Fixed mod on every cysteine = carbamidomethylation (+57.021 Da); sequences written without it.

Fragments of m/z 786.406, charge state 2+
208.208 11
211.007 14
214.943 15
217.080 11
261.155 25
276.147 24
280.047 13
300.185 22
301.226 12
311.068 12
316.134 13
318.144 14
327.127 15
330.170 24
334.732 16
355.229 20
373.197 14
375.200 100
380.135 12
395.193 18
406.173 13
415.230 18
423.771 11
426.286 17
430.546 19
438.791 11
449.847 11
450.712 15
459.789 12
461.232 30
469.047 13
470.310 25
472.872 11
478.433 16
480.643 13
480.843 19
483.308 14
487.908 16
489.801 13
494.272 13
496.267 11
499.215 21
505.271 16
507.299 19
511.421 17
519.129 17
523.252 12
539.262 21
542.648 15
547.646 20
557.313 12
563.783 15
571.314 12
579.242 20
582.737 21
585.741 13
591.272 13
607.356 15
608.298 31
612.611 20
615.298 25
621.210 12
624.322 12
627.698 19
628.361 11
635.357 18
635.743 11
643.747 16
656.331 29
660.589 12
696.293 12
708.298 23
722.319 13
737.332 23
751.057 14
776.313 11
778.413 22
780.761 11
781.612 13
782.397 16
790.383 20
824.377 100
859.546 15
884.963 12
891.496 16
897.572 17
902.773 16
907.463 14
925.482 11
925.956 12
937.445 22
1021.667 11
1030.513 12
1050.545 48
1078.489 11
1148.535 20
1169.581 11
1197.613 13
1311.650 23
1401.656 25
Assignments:
- 261.155: b(2)
- 375.200: b(3)
- 461.232: y(4)
- 591.272: y(5)-NH3
- 607.356: a(5)
- 608.298: y(5)
- 635.357: b(5)
- 656.331: y(11)++
- 737.332: y(6)
- 824.377: y(7)
- 937.445: y(8)
- 1050.545: y(9)
- 1197.613: y(10)
- 1311.650: y(11)
Shortlist: {"FINFLLSEFGQEK": "confident, 99%"}
Formula: C75H110N16O21
Explained intensity: 27%
Protein's organism: Halobacterium salinarum
Peptide ends: one end was not made by the enzyme

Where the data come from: The sample material stems from Halobacterium salinarum NRC-1. Sample conditions: strain: NRC-1; material: cell envelope extract; extract: cell envelope proteins, tryptic digest. Digestion of the proteins employed trypsin. What were the spectra measured on? maXis.